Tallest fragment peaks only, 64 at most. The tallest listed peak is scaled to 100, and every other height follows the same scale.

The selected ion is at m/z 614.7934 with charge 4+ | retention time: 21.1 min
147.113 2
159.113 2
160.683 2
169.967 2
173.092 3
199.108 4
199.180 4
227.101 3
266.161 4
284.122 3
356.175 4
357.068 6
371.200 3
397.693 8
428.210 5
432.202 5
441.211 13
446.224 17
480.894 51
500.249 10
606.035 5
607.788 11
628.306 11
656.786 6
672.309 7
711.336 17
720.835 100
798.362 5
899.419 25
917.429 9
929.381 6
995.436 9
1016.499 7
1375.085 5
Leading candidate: ERVDQTTSVPEGETSEHKPSDK [90%]
Elemental formula: C100H162N30O42; Calculated monoisotopic mass: 2455.1463 Da; Precursor mass error: -0.7 ppm; Bonds covered: 8 of 21; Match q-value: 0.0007; Measured neutral mass: 2455.144 Da; Order not shown by the fragments: E1-D4, T6-S8, G12-K18, P19-D21
Assigned peaks:
147.113 2 y1
159.113 2 n/a
160.683 2 n/a
169.967 2 n/a
173.092 3 n/a
199.108 4 internal-PE-CO
199.180 4 n/a
227.101 3 internal-PE
266.161 4 internal-HK
284.122 3 internal-PEG
356.175 4 b6-H2O++
357.068 6 n/a
371.200 3 n/a
397.693 8 n/a
428.210 5 y4-H2O
432.202 5 n/a
441.211 13 n/a
446.224 17 y4
480.894 51 y13+++
500.249 10 b4
606.035 5 n/a
607.788 11 y11++
628.306 11 b5
656.786 6 n/a
672.309 7 y12++
711.336 17 b6-H2O
720.835 100 y13++
798.362 5 n/a
899.419 25 b8-H2O
917.429 9 b8
929.381 6 n/a
995.436 9 n/a
1016.499 7 b9
1375.085 5 n/a

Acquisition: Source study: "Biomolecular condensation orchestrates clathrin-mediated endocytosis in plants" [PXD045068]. The sample comes from Arabidopsis thaliana. Digested with trypsin. Instrument of acquisition: Q Exactive.